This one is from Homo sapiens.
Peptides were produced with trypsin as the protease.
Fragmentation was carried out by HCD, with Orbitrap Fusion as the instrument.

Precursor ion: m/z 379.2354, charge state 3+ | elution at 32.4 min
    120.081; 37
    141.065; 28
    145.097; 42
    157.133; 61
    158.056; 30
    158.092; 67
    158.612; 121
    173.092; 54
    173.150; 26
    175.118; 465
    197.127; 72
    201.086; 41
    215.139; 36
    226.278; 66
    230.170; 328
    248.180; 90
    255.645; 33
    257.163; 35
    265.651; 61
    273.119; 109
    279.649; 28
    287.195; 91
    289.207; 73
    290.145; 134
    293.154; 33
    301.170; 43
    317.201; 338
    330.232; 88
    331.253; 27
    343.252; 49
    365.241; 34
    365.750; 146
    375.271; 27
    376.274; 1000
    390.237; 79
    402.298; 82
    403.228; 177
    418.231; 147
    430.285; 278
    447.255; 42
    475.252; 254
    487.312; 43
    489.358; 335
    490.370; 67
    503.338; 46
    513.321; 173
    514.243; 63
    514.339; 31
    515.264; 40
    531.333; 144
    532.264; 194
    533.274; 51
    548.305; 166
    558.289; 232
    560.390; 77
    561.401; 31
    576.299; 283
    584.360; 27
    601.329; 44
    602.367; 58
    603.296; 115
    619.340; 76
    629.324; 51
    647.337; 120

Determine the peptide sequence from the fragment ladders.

The precursor ion at m/z 379.2354 carries charge 3+, so its neutral mass is 1134.684 Da.

y ladder from the C-terminus, baseline water + proton = 19.018:
y1 376.274: +357.256 = K(+229.16)
y2 489.358: +113.084 = L/I
y3 560.390: +71.032 = A
From the final y ion to the full peptide (MH+): 575.30 = a gap, not read here

From the N-terminus, the b series, with one proton (1.007) as its origin:
b2 418.231: +417.224 = a gap that may be G + M, or S + T, after taking off the terminal +229.16 (this step gives no order)
b3 475.252: +57.021 = G
b4 576.299: +101.047 = T
b5 647.337: +71.038 = A
Delta (MH+ - H2O - last b): 470.34 = a gap that may be K(+229.16) + L/I (this step gives no order)

These steps get as far as [417.224 Da]GTALK[+229.1629], leaving the gaps open. Mass does not tell L from I, so L stands for either.

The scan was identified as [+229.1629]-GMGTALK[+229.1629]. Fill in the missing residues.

The gap of 417.224 is [+229.1629]-GM, calculated 417.225.
Its calculated mass is 1134.684 Da, and the precursor gives 1134.684.

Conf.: 0.99
Peak assignments:
m/z 230.170: cleaved tag
m/z 376.274: y1
m/z 390.237: a2
m/z 418.231: b2
m/z 447.255: a3
m/z 475.252: b3
m/z 489.358: y2
m/z 548.305: a4
m/z 558.289: b4-18
m/z 560.390: y3
m/z 576.299: b4
m/z 619.340: a5
m/z 629.324: b5-18
m/z 647.337: b5